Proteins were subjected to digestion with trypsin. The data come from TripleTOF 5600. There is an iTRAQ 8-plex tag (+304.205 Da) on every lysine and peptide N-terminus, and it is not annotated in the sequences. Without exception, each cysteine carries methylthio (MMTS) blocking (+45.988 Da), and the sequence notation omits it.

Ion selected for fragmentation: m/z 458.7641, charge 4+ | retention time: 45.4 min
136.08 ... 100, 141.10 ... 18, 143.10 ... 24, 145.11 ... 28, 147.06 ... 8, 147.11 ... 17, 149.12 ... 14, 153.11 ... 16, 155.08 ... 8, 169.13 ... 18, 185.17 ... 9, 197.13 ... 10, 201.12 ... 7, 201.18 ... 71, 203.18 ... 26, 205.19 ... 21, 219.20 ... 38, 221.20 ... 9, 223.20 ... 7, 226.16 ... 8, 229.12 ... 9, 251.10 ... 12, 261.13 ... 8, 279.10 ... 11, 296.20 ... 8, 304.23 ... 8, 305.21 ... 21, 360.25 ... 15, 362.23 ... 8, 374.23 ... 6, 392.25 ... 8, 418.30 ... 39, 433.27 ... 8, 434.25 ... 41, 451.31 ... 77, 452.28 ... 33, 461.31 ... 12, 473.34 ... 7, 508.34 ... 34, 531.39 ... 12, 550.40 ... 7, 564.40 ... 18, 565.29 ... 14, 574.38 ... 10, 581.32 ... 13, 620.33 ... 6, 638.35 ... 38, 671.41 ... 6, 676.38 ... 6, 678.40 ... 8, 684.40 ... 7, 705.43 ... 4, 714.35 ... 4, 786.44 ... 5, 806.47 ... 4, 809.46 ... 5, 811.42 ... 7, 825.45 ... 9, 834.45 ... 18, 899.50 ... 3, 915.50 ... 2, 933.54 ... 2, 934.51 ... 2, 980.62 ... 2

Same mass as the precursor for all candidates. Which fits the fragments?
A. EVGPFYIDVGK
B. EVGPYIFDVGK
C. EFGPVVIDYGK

The answer is C. Compare the matched b and y ions: 5 for A, 4 for B and 11 for C.

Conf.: near certain, 99%
Explained peaks: 451.31 [y1] | 226.16 [y1++] | 508.34 [y2] | 671.41 [y3] | 786.44 [y4] | 899.50 [y5] | 434.25 [b1] | 581.32 [b2] | 638.35 [b3] | 834.45 [b5] | 933.54 [b6] | 620.33 [b3-H2O] | 806.47 [a5] | 296.20 [internal PVV] | 136.08 [imm(Y)] | 305.21 [intact tag]